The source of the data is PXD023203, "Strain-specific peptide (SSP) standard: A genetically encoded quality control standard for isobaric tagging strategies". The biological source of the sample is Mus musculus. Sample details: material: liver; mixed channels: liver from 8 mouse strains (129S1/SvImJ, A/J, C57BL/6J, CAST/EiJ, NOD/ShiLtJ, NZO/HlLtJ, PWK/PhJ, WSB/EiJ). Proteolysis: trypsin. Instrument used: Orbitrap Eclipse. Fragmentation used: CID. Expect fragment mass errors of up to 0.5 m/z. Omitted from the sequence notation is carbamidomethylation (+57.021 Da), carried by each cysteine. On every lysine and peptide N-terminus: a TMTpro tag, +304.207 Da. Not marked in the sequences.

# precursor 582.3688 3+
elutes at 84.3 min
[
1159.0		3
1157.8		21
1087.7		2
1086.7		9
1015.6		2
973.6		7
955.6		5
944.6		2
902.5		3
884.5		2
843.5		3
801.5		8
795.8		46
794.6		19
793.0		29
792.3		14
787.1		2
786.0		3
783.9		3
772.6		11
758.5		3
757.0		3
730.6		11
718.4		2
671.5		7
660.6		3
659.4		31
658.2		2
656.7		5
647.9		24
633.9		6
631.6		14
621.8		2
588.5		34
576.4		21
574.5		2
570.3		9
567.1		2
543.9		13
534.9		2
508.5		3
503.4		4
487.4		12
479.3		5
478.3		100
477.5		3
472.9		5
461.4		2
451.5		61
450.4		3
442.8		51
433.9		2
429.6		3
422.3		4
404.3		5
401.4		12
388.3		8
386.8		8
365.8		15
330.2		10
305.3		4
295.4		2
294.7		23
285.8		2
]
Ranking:
- VVAGVATALAHK (near certain, 99%)
Formula: C67[13C]14H139N17[15N]4O20
Calculated monoisotopic mass: 1744.0856 Da
Error: -0.6 ppm
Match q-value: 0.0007
Order not shown by the fragments: none
Ions assigned:
[
1159.0		3 (b10 iso1)
1157.8		21 (b10)
1087.7		2 (b9 iso1)
1086.7		9 (b9)
1015.6		2 (y7)
973.6		7 (b8)
955.6		5 (none)
944.6		2 (y6)
902.5		3 (b7)
884.5		2 (none)
843.5		3 (none)
801.5		8 (b6)
795.8		46 (none)
794.6		19 (none)
793.0		29 (none)
792.3		14 (none)
787.1		2 (none)
786.0		3 (none)
783.9		3 (none)
772.6		11 (y4)
758.5		3 (none)
757.0		3 (none)
730.6		11 (b5)
718.4		2 (none)
671.5		7 (y11++)
660.6		3 (y3 iso1)
659.4		31 (y3)
658.2		2 (none)
656.7		5 (none)
647.9		24 (b11++)
633.9		6 (none)
631.6		14 (b4)
621.8		2 (none)
588.5		34 (y2)
576.4		21 (precursor-H2O+++)
574.5		2 (b3)
570.3		9 (none)
567.1		2 (none)
543.9		13 (b9++)
534.9		2 (none)
508.5		3 (y7++)
503.4		4 (b2)
487.4		12 (b8++)
479.3		5 (none)
478.3		100 (b8-H2O++)
477.5		3 (none)
472.9		5 (y6++)
461.4		2 (none)
451.5		61 (y1)
450.4		3 (none)
442.8		51 (b7-H2O++)
433.9		2 (none)
429.6		3 (none)
422.3		4 (y5++)
404.3		5 (b1)
401.4		12 (b6++)
388.3		8 (none)
386.8		8 (y4++)
365.8		15 (b5++)
330.2		10 (y3++)
305.3		4 (none)
295.4		2 (none)
294.7		23 (y2++)
285.8		2 (none)
]